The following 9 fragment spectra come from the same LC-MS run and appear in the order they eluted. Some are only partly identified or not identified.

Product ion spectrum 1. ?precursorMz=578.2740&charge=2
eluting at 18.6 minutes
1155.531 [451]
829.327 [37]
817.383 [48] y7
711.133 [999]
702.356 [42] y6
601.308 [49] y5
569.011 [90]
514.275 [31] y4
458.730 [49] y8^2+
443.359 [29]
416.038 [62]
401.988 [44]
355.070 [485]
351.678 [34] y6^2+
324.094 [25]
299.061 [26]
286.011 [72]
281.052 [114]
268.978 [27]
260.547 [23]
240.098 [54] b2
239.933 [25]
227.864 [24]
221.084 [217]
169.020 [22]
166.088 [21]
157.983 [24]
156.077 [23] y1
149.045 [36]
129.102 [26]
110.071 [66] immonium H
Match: [Gln->pyro-Glu]-QQVDTSTRTH
P(correct): 0.90
Chemical formula: C46H74N16O19; Bond coverage: 6 of 9; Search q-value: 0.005; Precursor neutral mass: 1154.533 Da

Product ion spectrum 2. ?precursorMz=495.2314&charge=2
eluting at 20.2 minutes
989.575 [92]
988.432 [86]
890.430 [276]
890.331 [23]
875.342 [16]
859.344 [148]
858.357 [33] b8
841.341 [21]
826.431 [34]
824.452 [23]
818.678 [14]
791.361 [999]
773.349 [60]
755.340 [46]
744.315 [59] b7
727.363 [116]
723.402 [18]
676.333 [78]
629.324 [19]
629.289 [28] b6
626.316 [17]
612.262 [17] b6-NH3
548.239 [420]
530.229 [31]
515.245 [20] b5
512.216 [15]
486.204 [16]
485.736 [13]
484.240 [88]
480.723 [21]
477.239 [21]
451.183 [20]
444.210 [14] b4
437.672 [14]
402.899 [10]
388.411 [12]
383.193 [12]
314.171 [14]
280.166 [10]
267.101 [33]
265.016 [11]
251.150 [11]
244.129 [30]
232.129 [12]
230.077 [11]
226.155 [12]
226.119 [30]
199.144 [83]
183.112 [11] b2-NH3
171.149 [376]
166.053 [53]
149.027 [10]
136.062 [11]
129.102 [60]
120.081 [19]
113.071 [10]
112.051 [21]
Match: KADEANDNL
P(correct): 0.90
Chemical formula: C39H64N12O18; Bond coverage: 5 of 8; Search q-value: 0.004; Precursor neutral mass: 988.448 Da
Looks chimeric with: VVDKPPSTM[Oxidation] [z=2] - 166.053 (y1), 199.144 (b2), 267.101 (y2), 314.171 (b3), 451.183 (y4), 548.239 (y5), 676.333 (y6), 723.402 (b7), 791.361 (y7), 824.452 (b8), 890.430 (y8)

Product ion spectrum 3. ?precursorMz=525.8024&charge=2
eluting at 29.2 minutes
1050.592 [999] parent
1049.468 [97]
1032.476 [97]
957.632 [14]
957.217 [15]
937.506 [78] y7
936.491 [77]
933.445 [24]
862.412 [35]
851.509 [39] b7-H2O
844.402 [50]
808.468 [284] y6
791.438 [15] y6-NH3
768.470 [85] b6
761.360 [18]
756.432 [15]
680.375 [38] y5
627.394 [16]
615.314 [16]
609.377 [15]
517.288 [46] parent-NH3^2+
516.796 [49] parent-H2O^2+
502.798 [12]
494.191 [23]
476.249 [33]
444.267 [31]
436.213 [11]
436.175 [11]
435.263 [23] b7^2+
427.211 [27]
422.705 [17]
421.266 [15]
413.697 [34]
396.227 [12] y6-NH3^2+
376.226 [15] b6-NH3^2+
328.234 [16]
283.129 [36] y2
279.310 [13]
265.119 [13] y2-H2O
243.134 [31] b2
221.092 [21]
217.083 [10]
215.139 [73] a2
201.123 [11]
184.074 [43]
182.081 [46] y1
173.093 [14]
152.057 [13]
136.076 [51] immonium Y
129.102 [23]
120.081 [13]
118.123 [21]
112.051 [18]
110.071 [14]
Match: LEKRIQTY
P(correct): 0.90
Chemical formula: C47H79N13O14; Bond coverage: 5 of 7; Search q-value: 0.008; Precursor neutral mass: 1049.590 Da

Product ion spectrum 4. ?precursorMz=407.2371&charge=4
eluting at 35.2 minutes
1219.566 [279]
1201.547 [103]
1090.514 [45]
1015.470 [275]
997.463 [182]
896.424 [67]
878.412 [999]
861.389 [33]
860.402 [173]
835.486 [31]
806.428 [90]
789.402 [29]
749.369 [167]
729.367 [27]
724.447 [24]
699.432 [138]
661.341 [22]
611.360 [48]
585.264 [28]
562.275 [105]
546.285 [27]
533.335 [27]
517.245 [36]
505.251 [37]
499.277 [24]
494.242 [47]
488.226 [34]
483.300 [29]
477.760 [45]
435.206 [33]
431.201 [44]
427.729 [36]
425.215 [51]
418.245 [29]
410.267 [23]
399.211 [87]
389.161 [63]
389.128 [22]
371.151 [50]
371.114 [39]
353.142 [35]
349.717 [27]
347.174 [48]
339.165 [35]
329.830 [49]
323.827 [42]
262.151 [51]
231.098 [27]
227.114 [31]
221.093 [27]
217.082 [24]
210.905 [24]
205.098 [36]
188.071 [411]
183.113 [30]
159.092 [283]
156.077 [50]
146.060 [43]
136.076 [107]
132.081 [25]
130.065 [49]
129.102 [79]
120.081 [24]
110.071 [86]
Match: unknown
Precursor neutral mass: 1624.919 Da

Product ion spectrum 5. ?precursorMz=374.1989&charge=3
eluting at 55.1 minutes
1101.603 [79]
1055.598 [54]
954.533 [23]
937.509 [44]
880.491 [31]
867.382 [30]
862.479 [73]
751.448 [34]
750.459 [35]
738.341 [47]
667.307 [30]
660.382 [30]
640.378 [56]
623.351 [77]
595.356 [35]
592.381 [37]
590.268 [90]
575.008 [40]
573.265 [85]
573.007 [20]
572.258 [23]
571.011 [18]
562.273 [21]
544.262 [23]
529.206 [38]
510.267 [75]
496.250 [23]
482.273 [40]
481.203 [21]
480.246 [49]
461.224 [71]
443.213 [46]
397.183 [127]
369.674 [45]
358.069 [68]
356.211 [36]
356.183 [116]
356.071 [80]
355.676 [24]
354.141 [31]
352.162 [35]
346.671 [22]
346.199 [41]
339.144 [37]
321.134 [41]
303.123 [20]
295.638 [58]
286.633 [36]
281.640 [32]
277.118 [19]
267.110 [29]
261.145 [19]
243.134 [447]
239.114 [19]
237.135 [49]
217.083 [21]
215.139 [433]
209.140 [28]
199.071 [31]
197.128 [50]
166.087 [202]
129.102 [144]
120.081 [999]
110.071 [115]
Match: not identified
Precursor neutral mass: 1119.575 Da

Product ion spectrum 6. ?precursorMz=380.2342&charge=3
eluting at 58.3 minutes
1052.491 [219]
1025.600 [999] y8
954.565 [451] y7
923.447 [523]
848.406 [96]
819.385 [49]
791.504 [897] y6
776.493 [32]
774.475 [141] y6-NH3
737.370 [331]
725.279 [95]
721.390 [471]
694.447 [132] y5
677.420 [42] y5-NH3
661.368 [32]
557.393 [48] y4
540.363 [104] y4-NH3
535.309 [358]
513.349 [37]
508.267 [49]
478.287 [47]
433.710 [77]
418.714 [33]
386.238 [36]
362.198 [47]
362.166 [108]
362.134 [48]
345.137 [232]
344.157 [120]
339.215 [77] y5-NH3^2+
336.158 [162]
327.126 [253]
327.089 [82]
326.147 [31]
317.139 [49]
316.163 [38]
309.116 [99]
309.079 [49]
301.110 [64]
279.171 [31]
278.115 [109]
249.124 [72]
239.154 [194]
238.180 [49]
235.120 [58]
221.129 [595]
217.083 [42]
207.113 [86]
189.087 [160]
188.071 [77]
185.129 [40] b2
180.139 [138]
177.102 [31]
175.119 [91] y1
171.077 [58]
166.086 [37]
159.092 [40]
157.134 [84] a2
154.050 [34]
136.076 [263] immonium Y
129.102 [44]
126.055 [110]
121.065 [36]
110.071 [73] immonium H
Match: IAYPHLRIR
P(correct): 0.98
Chemical formula: C53H87N17O11; Bond coverage: 6 of 8; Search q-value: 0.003; Precursor neutral mass: 1137.681 Da

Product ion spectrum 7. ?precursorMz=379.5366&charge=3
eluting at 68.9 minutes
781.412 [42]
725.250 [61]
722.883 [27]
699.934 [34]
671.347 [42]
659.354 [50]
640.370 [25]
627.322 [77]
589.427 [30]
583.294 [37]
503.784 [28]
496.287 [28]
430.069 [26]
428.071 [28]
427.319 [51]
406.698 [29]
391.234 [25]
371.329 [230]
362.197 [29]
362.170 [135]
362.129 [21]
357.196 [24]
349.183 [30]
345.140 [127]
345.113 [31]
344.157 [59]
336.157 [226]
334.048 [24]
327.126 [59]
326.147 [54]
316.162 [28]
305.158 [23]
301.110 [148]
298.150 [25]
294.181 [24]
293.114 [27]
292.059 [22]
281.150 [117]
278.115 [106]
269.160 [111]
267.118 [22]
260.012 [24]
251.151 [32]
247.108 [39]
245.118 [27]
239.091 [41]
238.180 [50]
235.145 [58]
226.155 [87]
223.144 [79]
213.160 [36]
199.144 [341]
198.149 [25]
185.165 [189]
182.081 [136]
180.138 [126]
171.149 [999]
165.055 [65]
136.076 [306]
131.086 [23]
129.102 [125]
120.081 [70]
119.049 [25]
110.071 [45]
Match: no peptide assigned
Precursor neutral mass: 1135.588 Da

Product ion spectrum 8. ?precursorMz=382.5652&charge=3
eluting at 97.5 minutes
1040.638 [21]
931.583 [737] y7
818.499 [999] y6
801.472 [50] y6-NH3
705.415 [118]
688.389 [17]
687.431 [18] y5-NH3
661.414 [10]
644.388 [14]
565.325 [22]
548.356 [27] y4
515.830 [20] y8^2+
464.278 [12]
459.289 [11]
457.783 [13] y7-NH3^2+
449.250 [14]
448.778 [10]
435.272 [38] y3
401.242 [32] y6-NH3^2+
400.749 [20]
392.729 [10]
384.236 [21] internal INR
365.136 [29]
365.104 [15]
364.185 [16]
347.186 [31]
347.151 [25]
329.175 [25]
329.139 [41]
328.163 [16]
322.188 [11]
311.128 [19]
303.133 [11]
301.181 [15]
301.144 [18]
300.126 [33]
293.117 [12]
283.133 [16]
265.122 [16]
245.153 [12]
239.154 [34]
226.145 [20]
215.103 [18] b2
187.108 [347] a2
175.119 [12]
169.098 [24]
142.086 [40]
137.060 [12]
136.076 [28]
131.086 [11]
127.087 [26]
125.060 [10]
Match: DVINRIFRI
P(correct): 0.95
Chemical formula: C52H88N16O13; Bond coverage: 5 of 8; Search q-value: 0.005; Precursor neutral mass: 1144.674 Da

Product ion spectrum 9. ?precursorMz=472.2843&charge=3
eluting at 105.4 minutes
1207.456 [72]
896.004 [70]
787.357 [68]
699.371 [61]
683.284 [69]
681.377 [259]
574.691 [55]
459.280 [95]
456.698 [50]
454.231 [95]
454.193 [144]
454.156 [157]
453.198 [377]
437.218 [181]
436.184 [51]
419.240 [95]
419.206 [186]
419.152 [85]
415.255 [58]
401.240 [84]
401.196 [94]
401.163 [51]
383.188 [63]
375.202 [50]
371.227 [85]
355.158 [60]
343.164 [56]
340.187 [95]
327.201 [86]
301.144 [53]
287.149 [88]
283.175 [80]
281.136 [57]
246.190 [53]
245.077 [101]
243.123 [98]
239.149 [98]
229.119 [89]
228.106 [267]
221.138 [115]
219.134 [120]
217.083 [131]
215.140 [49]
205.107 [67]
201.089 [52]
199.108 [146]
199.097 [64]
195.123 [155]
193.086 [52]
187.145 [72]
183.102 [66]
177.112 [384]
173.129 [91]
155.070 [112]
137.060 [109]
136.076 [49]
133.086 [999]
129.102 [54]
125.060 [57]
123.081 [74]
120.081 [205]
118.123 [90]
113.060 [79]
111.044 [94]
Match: no peptide assigned
Precursor neutral mass: 1413.831 Da

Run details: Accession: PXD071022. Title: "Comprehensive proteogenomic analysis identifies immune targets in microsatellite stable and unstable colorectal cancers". The sample under study is from Homo sapiens. HLA class I immunopeptidomics of primary colorectal tumours was combined with matched RNA-seq. The aim was to find tumour-associated and aberrantly expressed tumour-specific antigens, and to test whether microsatellite-stable tumours are antigen poor compared with microsatellite-unstable ones. Each tumour gave one immunoprecipitation, injected twice. Was there a digestion step? No, the peptides were measured without protease treatment. Data acquired on Orbitrap Ascend.